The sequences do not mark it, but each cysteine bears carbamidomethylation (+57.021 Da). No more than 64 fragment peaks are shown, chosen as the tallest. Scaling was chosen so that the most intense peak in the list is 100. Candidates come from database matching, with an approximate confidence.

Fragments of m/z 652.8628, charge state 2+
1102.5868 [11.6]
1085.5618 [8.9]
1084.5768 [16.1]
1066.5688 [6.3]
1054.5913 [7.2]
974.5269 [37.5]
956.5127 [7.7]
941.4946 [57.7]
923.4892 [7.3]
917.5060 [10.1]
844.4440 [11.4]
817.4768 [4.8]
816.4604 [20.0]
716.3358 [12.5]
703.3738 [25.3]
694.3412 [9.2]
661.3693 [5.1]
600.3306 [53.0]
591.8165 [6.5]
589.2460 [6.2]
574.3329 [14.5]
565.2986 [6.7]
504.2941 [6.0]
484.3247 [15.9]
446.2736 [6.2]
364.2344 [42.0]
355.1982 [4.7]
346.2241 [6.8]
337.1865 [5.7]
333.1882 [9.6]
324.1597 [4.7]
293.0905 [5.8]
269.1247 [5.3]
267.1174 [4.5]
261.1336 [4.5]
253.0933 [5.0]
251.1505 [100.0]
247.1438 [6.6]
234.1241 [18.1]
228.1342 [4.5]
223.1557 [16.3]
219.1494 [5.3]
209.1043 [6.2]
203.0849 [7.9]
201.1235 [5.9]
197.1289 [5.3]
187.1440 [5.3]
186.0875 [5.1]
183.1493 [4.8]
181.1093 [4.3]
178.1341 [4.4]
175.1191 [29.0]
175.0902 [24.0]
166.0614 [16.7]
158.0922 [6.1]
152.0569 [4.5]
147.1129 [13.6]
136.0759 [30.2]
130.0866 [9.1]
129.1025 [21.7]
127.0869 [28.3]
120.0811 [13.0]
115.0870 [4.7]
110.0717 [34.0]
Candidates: {"LHLPPELQETK": "probable, 90%"}
PTMs: none; Calculated monoisotopic mass: 1303.7136 Da; Error: -2.0 ppm; Order not fixed by the main ion series: L1-H2, P5-T10
Annotated peaks:
- 110.0717: H immonium
- 129.1025: y1-H2O
- 130.0866: y1-NH3
- 147.1129: y1
- 223.1557: a2
- 251.1505: b2
- 346.2241: b3-H2O
- 364.2344: b3
- 565.2986: int. PPELQ
- 600.3306: y5-H2O
- 694.3412: int. PPELQE
- 844.4440: y7
- 923.4892: y8-H2O
- 941.4946: y8

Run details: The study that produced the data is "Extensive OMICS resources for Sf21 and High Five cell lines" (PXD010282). The study's record names Spodoptera frugiperda and Trichoplusia ni. Conditions of this sample: strain: Sf21; material: cells; extract: tryptic peptides, high pH reversed-phase prefractionated; method: MaxQuant Andromeda peak list, HCD FTMS. The peptides result from digestion with trypsin. Where isotope peaks gave a fragment's charge, it was converted to its singly charged m/z.